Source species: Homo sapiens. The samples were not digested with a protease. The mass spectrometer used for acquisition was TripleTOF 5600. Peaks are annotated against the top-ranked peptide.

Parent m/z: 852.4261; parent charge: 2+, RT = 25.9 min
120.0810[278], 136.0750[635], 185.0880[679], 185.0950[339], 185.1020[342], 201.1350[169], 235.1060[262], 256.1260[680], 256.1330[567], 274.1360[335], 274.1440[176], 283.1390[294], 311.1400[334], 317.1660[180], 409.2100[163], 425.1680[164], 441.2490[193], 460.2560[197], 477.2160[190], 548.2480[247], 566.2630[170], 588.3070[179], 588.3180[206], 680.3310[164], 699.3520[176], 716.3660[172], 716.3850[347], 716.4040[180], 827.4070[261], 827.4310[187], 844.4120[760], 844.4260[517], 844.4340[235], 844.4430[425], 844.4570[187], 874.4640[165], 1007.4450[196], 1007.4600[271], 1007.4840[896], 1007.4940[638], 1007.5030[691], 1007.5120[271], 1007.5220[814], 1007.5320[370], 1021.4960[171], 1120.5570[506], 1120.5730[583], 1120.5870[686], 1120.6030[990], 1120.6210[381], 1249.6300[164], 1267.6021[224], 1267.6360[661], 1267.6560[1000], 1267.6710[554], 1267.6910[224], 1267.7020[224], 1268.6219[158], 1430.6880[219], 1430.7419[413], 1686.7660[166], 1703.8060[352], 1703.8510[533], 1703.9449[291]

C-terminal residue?
Aspartate (D).

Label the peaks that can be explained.
| m/z | ion |
|---|---|
| 120.0810 | Imm-F |
| 136.0750 | Imm-Y |
| 185.0950 | b2-H2O |
| 256.1260 | b3-H2O |
| 274.1360 | b3 |
| 460.2560 | y4 |
| 548.2480 | internal YQQQ |
| 566.2630 | b5-H2O |
| 588.3070 | y5 |
| 716.3660 | y6 |
| 827.4070 | y7-NH3 |
| 844.4260 | y7 |
| 1007.4940 | y8 |
| 1120.5730 | y9 |
| 1249.6300 | y10-H2O |
| 1267.6360 | y10 |
| 1430.6880 | y11 |
| 1703.8510 | prec |

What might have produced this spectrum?
#1 TTAYFLYQQQGRLD [very high]